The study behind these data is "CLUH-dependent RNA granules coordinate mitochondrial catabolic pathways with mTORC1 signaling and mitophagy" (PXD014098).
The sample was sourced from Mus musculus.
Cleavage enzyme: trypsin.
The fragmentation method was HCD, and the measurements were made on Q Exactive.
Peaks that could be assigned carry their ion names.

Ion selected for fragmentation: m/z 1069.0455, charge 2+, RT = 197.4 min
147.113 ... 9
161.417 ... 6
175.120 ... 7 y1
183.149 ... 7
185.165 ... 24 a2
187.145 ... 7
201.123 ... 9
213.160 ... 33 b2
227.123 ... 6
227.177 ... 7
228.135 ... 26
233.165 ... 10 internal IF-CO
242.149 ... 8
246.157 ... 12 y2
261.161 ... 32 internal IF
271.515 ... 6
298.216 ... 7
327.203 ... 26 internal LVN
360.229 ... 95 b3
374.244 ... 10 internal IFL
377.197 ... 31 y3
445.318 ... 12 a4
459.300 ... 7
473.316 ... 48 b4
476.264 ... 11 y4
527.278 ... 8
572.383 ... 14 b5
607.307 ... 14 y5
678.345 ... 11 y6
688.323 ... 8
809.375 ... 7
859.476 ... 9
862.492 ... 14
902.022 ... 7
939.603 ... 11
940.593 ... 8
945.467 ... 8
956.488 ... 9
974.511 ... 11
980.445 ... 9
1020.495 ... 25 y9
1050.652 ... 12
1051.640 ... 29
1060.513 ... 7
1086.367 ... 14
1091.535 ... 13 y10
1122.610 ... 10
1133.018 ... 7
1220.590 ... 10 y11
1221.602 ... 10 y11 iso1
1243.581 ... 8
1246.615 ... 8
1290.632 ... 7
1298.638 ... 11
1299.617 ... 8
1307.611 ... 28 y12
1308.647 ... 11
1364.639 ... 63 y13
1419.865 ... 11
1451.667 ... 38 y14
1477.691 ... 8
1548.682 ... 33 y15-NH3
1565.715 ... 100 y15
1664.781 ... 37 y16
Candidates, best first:
- VIFLVNSGSEANDLAMVMAR [very strong, 99%]
Modified residues: none; Bonds covered: 16 of 19; Source protein: Alanine--glyoxylate aminotransferase 2, mitochondrial (Agxt2, Q3UEG6)